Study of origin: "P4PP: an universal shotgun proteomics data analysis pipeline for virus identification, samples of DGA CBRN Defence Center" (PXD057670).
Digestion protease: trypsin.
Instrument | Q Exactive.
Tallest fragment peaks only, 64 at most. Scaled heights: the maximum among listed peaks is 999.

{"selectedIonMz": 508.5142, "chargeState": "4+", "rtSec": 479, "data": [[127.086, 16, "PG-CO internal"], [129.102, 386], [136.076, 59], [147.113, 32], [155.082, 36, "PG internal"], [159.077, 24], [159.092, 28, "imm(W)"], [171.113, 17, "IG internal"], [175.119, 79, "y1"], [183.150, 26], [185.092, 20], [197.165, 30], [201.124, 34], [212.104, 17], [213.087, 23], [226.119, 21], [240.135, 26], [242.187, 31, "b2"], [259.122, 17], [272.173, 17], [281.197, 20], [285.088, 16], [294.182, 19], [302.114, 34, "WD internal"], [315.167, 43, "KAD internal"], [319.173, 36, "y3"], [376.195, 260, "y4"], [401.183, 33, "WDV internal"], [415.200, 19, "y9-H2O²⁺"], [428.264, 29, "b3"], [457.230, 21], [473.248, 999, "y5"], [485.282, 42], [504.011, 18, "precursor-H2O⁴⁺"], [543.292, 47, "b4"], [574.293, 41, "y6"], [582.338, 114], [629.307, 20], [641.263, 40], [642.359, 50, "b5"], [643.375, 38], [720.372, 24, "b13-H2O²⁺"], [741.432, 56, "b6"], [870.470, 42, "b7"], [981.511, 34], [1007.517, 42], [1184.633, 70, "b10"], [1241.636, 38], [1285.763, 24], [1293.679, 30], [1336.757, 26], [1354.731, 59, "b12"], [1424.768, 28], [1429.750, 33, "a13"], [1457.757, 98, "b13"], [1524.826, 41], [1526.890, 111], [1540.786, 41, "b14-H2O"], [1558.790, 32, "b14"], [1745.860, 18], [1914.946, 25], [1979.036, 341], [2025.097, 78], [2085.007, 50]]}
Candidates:
* KIWDVVEKADIGCTPGSGR (confidence 0.99)
Calculated mass: 2030.0255 Da
Precursor mass error: +1.1 ppm
Matched intensity: 54%
Cleavages seen: 13 of 18
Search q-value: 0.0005
Measured neutral mass: 2030.028 Da